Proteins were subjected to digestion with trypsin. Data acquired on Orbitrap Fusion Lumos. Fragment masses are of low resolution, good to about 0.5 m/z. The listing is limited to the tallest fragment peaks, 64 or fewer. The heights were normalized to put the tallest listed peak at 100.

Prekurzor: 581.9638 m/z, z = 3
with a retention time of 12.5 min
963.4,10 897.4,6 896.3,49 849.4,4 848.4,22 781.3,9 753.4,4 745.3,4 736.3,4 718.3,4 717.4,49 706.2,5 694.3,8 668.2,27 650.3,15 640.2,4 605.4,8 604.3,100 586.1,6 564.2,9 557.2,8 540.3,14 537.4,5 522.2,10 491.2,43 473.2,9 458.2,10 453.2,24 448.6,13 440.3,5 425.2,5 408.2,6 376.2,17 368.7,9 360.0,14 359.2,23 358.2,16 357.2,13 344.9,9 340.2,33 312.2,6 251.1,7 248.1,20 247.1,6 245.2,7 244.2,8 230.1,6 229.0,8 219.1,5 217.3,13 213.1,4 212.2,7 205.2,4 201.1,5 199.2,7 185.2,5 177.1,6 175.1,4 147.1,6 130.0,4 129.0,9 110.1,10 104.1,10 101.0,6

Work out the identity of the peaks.
104.1,immonium M
110.1,immonium H
129.0,y1-H2O
147.1,y1
175.1,a2
248.1,y2
312.2,a3
340.2,b3
358.2,y3-H2O
359.2,y6(2+) or y3-NH3
376.2,y3
448.6,b8(2+)
453.2,b4
473.2,y8-H2O(2+) or y4-H2O
491.2,y4
522.2,b5-H2O
540.3,b5
604.3,y5
605.4,y5 iso1
640.2,a6
650.3,b6-H2O
668.2,b6
717.4,y6
718.3,y6 iso1
781.3,b7
848.4,y7
849.4,y7 iso1
896.3,b8
897.4,b8 iso1
963.4,y8

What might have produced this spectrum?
{"AMHLSQLDMILDQTK": "99%"}

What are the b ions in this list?
b3, b4, b5, b6, b7 and b8.

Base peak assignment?
Peak m/z 604.3 -> y5: the last 5 residues (LDQTK), charge 1+.